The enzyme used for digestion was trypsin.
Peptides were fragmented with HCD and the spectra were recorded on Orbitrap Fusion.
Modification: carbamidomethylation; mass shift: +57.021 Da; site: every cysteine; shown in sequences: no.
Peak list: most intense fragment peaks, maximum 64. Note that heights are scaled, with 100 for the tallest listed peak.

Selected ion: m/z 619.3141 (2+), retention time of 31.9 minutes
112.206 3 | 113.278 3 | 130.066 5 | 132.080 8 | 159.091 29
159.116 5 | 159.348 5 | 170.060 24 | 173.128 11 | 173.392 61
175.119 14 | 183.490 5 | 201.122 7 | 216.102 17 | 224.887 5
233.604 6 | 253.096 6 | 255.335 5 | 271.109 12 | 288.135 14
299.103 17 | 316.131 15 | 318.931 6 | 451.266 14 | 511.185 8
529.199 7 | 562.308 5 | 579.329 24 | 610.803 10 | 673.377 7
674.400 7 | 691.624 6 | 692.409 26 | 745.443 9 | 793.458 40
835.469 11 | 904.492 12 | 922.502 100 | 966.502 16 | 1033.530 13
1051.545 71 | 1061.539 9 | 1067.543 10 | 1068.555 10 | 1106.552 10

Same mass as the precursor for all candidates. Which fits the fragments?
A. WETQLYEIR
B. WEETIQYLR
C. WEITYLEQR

B
Matched b and y ion counts: 4 for A, 8 for B and 4 for C.

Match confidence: 99%
Fragment ions: {"159.09": "W immonium", "175.12": "y1", "288.14": "a2", "316.13": "b2", "451.27": "y3", "562.31": "y4-NH3", "579.33": "y4", "610.80": "precursor-NH3^2", "692.41": "y5", "793.46": "y6", "904.49": "y7-H2O", "922.50": "y7", "1033.53": "y8-H2O", "1051.55": "y8"}